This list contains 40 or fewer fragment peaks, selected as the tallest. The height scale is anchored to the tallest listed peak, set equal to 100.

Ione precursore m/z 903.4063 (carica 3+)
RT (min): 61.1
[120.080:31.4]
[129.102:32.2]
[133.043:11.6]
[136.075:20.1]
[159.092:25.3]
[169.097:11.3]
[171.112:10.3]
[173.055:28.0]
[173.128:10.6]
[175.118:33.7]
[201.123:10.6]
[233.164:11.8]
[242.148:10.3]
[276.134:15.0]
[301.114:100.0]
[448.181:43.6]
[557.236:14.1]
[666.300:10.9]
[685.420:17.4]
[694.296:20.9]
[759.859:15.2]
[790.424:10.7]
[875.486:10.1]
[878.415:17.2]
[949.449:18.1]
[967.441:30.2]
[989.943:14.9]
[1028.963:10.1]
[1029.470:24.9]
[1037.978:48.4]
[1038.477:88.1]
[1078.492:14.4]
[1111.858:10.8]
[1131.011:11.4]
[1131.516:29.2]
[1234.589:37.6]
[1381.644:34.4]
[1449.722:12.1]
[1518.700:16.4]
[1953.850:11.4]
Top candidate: (carb)-EQFWPAVC(cam)EHFGVEATGEESSIR (firm, 99%)
Molecular formula: C118H170N32O40S
Theoretical neutral mass: 2707.1973 Da
Precursor mass error: -0.1 ppm
Explained intensity: 78%
Taxon: Homo sapiens
Measured neutral mass: 2707.197 Da
Interpreted peaks: 175.118: y1, 878.415: y8, 949.449: y9, 1078.492: y10, 1234.589: y12, 1381.644: y13, 1518.700: y14, 759.859: y14++, 1037.978: y19++, 1131.011: y20++, 173.055: b1, 301.114: b2, 448.181: b3, 1028.963: y19-H2O++, 1029.470: y19-NH3++, 169.097: internal PA, 171.112: internal AV, 173.128: internal SI-CO, 201.123: internal SI, 276.134: internal QF, 557.236: internal PAVC(cam)E, 694.296: internal PAVC(cam)EH, 120.080: immonium F, 133.043: immonium C(cam), 159.092: immonium W, 1038.477: y19++ 13C, 1131.516: y20++ 13C

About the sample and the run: Taxonomy: Homo sapiens. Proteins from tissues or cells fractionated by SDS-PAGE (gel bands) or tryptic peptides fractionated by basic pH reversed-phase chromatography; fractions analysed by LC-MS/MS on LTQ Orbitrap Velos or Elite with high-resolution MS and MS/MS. Recorded for this sample: clinical group: histologically normal; time: fetal; material: testis; extract: basic reversed-phase peptide fractionation; method: basic reversed-phase fractionation, LTQ Orbitrap Elite; fraction: 04. The proteins were cleaved with trypsin. MS/MS fragmentation: HCD.